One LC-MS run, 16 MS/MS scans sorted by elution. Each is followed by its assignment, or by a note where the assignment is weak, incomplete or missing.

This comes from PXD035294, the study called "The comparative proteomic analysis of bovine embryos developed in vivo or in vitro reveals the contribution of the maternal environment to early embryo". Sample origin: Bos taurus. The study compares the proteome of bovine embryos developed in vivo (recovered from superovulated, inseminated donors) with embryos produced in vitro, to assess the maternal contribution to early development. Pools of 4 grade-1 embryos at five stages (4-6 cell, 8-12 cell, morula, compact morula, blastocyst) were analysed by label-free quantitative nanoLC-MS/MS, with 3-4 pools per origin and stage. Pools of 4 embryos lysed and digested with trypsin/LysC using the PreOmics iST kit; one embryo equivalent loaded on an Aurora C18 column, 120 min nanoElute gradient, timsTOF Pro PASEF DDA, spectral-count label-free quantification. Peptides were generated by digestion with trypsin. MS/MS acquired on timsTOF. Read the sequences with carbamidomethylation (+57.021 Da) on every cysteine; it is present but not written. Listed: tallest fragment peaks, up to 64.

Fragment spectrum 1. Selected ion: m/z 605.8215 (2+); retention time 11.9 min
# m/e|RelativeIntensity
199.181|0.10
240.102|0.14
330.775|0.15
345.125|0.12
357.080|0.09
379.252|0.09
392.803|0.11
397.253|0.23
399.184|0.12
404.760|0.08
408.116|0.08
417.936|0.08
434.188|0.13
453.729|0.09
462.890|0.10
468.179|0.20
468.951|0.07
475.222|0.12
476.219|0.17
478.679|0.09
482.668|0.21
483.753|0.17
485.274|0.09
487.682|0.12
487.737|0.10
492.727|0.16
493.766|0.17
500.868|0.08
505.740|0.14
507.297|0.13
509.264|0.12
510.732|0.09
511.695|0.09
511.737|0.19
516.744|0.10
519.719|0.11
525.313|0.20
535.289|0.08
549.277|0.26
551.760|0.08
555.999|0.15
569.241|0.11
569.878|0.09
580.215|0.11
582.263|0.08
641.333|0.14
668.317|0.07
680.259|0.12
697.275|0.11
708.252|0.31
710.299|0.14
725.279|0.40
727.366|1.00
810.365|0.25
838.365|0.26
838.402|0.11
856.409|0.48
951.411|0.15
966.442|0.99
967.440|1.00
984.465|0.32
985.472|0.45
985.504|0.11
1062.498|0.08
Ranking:
#1 LIQESDQHLK (99%)
Precursor error: -5.7 ppm
Matched intensity: 34%
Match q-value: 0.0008
Peak labels:
  199.18 a2
  397.25 y3
  468.18 int. SDQH
  507.30 y4-H2O
  525.31 y4
  549.28 y9²⁺
  668.32 b6-H2O
  727.37 y6
  838.40 y7-H2O
  856.41 y7
  967.44 y8-NH3
  984.47 y8

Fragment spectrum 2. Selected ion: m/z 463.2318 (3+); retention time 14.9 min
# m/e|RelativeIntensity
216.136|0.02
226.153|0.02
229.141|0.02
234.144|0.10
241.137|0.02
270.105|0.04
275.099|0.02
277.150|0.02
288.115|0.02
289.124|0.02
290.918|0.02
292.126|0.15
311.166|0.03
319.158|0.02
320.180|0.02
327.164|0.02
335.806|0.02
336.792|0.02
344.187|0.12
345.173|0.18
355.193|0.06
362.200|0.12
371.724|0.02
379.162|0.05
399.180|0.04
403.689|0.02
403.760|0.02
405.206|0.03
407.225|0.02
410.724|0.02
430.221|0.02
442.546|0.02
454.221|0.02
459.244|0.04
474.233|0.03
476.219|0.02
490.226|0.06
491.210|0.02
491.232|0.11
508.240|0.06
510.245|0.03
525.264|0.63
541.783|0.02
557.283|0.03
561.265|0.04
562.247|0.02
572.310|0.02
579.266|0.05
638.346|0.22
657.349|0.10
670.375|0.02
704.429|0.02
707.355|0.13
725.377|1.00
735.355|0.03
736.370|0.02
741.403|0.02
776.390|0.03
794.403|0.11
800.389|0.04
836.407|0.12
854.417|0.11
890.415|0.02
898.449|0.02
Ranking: no peptide assigned

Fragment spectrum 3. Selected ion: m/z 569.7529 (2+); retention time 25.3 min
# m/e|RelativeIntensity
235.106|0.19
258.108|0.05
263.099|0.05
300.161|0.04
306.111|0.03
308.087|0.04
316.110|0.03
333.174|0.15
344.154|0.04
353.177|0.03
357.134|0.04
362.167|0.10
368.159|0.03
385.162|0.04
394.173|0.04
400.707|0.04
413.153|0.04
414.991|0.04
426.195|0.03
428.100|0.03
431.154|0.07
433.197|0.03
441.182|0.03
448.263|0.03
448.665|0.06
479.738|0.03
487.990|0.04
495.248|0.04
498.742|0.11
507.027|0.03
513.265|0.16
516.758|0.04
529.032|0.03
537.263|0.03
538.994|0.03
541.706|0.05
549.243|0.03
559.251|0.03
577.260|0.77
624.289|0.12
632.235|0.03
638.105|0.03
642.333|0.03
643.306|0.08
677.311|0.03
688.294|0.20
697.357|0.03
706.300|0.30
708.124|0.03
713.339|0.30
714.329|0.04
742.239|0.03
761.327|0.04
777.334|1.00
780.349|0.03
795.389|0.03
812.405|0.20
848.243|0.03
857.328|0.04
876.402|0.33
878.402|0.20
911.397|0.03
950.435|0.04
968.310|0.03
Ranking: no reliable match

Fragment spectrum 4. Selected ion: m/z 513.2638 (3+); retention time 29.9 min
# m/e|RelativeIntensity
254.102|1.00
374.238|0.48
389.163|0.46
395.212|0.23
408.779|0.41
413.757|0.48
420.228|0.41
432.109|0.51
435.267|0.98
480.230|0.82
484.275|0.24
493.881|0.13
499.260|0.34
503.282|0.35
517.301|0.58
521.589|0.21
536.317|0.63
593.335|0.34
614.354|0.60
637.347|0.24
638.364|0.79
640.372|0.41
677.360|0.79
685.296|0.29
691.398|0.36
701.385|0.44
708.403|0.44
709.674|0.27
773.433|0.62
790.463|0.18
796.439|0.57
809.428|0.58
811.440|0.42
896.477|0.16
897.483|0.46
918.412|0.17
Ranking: none found

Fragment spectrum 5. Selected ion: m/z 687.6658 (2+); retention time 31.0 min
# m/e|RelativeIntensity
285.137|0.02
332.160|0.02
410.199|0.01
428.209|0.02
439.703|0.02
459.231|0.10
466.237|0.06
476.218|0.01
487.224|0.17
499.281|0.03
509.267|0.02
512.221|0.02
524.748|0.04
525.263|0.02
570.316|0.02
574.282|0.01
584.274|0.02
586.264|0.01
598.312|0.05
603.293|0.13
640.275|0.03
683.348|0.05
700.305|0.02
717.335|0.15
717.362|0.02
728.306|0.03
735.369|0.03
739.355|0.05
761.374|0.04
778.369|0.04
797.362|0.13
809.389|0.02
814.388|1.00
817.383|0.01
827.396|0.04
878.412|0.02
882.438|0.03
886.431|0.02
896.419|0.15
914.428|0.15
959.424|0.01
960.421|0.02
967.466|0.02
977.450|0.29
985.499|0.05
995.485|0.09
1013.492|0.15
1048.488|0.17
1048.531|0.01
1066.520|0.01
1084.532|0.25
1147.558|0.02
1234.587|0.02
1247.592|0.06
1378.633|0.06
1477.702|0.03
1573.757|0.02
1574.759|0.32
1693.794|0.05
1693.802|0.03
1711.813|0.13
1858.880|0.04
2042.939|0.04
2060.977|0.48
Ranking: unassigned

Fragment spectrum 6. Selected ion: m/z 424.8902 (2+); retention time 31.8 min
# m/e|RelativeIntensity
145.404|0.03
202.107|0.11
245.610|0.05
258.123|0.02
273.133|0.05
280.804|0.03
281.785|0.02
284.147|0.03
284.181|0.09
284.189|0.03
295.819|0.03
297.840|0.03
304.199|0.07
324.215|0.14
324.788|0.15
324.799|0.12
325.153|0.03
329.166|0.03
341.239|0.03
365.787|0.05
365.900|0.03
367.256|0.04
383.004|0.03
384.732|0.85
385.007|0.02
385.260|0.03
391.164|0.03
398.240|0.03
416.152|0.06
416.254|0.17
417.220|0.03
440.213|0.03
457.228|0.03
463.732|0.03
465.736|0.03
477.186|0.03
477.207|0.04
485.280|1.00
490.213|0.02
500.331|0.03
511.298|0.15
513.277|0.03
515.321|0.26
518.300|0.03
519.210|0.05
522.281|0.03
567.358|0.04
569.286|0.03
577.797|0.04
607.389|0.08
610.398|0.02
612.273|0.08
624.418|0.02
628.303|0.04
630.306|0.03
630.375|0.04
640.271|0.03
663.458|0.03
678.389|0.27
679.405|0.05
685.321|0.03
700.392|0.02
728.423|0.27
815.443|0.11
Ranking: none found

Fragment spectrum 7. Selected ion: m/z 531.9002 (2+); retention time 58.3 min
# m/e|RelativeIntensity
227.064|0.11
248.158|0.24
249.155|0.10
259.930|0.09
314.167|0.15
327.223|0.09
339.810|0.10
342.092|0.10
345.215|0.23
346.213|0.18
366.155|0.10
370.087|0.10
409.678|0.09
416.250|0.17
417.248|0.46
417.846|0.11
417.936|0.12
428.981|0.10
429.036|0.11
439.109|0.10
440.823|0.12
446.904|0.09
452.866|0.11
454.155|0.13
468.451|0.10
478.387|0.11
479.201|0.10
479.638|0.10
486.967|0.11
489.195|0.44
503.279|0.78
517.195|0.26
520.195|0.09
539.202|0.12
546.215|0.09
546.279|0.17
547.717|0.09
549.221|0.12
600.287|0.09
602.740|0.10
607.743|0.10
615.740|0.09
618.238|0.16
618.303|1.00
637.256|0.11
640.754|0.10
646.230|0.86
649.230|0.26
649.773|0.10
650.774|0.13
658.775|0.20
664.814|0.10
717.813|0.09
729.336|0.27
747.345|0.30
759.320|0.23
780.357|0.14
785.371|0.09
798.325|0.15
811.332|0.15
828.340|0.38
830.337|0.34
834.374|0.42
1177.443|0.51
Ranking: unassigned

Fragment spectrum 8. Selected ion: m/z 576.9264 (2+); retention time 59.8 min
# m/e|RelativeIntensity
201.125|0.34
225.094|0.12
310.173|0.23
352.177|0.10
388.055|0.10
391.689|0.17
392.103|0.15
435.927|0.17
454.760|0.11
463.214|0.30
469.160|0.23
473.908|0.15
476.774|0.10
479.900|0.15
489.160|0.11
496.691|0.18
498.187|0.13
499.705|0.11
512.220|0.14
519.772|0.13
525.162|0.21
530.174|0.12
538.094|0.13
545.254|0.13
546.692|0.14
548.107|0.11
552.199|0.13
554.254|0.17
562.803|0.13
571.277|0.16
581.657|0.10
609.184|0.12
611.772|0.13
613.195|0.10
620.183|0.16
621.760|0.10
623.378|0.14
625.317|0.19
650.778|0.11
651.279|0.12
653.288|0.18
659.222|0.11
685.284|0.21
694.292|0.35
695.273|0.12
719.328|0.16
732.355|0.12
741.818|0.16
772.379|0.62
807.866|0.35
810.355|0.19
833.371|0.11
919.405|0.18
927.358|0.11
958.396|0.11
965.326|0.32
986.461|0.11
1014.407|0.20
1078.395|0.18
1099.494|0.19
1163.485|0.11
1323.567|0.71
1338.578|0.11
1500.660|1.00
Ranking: no peptide assigned

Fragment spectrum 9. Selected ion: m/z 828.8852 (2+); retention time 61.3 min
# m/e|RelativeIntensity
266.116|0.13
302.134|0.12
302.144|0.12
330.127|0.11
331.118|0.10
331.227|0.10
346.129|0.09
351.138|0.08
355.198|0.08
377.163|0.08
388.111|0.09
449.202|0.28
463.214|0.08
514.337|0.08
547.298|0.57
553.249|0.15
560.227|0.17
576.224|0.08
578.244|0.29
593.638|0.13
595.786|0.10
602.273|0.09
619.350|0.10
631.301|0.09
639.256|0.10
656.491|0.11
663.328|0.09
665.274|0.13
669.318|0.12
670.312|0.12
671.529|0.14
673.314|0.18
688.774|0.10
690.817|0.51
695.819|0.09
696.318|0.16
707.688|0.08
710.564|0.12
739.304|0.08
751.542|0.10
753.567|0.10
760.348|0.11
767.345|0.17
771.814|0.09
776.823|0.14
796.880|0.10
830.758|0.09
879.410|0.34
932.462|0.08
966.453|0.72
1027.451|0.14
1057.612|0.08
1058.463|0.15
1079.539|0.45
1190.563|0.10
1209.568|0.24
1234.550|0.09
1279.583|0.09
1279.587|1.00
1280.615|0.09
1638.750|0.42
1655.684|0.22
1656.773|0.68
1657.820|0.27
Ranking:
#1 FTAEELSNM(+15.99)ASELAK (90%)
Precursor error: -9.3 ppm
Matched intensity: 31%
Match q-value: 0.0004
Peak labels:
  302.13 int. TAE
  330.13 int. AEE
  449.20 b4
  560.23 b5-H2O
  578.24 b5
  595.79 y11-H2O²⁺
  669.32 y12²⁺
  673.31 b6-H2O
  696.32 y13-NH3²⁺
  760.35 b7-H2O
  966.45 y9
  1079.54 y10
  1190.56 y11-H2O
  1656.77 precursor

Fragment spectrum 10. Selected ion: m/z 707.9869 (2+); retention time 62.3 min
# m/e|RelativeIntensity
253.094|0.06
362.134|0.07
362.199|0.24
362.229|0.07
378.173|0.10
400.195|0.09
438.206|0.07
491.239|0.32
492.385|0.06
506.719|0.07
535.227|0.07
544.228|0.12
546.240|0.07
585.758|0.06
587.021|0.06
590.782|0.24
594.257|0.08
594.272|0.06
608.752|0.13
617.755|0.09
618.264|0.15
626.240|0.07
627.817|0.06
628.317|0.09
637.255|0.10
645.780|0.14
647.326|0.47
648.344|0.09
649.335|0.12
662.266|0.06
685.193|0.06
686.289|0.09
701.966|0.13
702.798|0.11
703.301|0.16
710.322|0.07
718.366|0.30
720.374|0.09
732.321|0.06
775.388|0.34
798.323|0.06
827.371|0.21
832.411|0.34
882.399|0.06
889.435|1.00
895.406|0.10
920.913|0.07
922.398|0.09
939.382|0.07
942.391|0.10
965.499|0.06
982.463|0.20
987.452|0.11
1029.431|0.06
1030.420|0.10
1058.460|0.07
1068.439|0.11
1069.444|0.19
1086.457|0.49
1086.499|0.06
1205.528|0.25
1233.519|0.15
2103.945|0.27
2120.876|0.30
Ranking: unidentified

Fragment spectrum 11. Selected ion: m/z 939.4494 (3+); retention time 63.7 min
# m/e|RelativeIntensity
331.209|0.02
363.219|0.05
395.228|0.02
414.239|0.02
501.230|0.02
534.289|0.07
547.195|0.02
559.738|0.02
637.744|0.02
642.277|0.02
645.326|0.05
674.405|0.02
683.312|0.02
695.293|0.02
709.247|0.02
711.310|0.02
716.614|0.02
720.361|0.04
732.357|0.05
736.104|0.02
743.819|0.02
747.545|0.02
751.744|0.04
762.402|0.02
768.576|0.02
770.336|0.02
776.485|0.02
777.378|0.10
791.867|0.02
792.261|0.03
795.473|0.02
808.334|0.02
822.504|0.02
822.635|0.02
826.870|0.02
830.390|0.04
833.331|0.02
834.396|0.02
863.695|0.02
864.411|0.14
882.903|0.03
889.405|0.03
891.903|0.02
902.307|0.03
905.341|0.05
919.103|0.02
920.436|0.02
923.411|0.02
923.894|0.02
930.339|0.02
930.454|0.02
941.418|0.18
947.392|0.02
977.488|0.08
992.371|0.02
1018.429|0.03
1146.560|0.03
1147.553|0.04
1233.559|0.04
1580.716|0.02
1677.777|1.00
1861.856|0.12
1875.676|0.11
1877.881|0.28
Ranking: no reliable match

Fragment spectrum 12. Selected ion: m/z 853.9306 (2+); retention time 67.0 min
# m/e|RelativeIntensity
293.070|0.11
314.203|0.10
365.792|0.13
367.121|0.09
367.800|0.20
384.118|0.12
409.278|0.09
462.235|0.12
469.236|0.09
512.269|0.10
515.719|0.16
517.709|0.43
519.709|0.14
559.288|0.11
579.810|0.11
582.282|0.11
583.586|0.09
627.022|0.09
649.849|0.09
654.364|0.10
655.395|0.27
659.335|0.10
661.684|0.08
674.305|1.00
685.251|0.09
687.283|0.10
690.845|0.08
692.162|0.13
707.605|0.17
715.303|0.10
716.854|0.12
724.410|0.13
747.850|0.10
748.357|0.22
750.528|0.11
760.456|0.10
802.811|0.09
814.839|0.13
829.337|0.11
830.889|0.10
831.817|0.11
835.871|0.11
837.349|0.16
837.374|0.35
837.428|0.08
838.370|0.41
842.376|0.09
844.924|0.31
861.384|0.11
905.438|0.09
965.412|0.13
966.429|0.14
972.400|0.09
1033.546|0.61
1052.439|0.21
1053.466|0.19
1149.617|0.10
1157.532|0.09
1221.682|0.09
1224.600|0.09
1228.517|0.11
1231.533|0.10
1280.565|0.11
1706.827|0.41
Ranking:
#1 VLTLDLSQYPDTEGR (99%)
Precursor error: -3.3 ppm
Matched intensity: 30%
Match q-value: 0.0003
Peak labels:
  314.20 b3
  409.28 b4-H2O
  655.40 b6
  674.31 y6
  724.41 b7-H2O
  747.85 y13²⁺
  837.37 y7
  844.92 precursor-H2O²⁺
  1033.55 b9
  1280.57 y11

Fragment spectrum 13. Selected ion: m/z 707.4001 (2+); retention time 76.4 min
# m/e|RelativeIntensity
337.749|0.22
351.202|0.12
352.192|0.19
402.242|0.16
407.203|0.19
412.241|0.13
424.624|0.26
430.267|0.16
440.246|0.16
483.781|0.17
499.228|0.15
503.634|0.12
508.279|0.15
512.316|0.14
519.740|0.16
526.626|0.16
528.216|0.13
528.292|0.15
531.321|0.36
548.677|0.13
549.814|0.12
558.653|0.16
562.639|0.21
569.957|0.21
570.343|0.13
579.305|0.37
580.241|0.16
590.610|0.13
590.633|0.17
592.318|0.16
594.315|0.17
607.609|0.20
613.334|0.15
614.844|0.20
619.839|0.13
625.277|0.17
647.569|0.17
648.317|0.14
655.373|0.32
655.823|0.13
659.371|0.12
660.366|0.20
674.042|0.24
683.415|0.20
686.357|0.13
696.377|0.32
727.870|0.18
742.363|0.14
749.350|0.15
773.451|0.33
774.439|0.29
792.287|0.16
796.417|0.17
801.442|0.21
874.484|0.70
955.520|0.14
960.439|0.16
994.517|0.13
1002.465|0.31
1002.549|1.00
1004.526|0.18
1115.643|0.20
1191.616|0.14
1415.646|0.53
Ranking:
#1 VAGALQTIETALAR (90%)
Precursor error: -9.2 ppm
Matched intensity: 22%
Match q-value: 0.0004
Peak labels:
  531.32 y5
  549.81 y10-NH3²⁺
  660.37 y6
  773.45 y7
  874.48 y8
  1002.55 y9
  1115.64 y10

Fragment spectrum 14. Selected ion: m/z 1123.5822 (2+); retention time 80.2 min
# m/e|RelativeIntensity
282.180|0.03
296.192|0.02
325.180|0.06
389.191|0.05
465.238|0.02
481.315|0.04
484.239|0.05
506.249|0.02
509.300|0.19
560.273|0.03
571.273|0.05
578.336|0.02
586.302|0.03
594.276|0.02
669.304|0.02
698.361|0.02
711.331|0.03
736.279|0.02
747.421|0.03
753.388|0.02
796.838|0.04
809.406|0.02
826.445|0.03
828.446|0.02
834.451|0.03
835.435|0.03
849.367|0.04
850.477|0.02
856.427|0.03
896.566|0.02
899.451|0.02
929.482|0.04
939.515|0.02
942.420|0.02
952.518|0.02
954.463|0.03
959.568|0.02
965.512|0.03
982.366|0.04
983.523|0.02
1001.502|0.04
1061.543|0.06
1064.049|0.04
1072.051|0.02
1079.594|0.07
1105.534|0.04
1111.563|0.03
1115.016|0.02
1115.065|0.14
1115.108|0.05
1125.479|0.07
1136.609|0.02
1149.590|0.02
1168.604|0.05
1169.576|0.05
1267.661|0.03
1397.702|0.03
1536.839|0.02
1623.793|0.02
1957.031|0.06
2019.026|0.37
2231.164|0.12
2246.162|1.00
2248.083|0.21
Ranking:
#1 NLPAINNLEVGGDIQLTHVQT (90%)
Precursor error: -9.1 ppm
Matched intensity: 56%
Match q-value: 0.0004
Peak labels:
  282.18 int. LPA
  325.18 b3
  484.24 y4
  509.30 b5
  809.41 y7-NH3
  826.45 y7
  850.48 b8
  939.52 y8
  1001.50 y19-NH3²⁺
  1061.54 b10-NH3
  1064.05 b20²⁺
  1111.56 y10
  1115.07 precursor-NH3²⁺
  1168.60 y11
  1267.66 y12
  1623.79 y15
  2019.03 y19
  2246.16 precursor

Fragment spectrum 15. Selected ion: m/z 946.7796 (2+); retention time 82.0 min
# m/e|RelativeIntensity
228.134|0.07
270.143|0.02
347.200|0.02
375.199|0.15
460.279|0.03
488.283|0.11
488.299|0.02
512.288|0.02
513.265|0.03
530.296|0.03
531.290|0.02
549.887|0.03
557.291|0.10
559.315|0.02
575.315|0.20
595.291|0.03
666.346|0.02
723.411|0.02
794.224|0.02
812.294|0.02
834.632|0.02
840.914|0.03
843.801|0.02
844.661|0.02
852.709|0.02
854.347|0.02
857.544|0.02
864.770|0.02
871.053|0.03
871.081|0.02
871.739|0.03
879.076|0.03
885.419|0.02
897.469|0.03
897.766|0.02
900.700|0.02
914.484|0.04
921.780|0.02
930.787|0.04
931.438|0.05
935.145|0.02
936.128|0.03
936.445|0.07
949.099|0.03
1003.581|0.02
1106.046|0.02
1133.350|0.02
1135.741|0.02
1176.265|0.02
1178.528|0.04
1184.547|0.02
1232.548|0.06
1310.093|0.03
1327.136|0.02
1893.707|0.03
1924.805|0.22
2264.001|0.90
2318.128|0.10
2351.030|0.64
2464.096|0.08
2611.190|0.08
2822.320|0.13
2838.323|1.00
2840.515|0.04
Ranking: none found

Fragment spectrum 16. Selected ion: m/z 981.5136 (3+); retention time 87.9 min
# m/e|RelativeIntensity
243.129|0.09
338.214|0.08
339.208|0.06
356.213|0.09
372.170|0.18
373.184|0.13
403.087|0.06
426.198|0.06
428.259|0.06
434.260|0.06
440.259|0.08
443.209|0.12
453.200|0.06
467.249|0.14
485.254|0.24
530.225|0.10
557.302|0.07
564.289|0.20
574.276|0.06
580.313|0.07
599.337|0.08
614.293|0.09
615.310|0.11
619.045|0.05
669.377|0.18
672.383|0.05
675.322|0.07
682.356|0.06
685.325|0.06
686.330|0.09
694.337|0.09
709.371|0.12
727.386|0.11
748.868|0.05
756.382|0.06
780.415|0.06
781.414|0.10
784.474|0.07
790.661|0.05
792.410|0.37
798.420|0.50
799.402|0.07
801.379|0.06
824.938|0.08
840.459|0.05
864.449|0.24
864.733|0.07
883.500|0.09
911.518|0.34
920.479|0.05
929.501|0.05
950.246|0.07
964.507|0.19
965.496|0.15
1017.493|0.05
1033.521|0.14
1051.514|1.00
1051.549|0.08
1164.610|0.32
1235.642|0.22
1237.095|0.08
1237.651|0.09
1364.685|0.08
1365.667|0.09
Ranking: no reliable match
Several fragments fit a peptide of similar m/z: ELLELEALSTAVESTGTAK [z=2] - b6 727.39, y8 792.41, b7 798.42, y12 1164.61, y13 1235.64, y14 1364.69